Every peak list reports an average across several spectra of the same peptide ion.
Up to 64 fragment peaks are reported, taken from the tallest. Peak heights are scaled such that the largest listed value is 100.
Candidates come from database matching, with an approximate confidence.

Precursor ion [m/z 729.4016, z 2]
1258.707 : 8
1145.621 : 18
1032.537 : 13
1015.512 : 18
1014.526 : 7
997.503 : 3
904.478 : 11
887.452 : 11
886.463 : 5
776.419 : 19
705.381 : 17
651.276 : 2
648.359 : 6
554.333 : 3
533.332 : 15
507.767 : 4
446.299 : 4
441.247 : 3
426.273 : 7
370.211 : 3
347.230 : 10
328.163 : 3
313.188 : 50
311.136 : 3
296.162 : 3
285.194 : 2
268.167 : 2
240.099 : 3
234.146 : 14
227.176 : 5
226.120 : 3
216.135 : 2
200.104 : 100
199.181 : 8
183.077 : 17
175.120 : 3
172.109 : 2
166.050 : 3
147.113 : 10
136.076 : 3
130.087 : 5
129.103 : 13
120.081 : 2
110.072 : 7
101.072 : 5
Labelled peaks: y1 = 147.11; y2 = 234.15; y3 = 347.23; y4 = 446.30; y5 = 533.33; y6 = 648.36; y7 = 705.38; y8 = 776.42; y9 = 904.48; y10 = 1032.54; y11 = 1145.62; y12 = 1258.71; b2 = 200.10; b3 = 313.19; b4 = 426.27; b5 = 554.33; y1-H2O = 129.10; y1-NH3 = 130.09; y2-H2O = 216.14; y9-H2O = 886.46; y9-NH3 = 887.45; y10-H2O = 1014.53; y10-NH3 = 1015.51; y10-H2O++ = 507.77; b2-NH3 = 183.08; b3-NH3 = 296.16; a2 = 172.11; a3 = 285.19; internal II-CO = 199.18; internal II = 227.18; internal QQA = 328.16; internal IQQ = 370.21; internal IQQA = 441.25; immonium Q = 101.07
Putative IDs: {"AQIIQQAGN(deam)SVLSK": "99%"}
Modifications: deamidation on N9; Molecular formula: C62H108N18O22; Bonds covered: 12 of 13

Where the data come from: Origin (species): Escherichia coli. MS2 fragmentation method: HCD.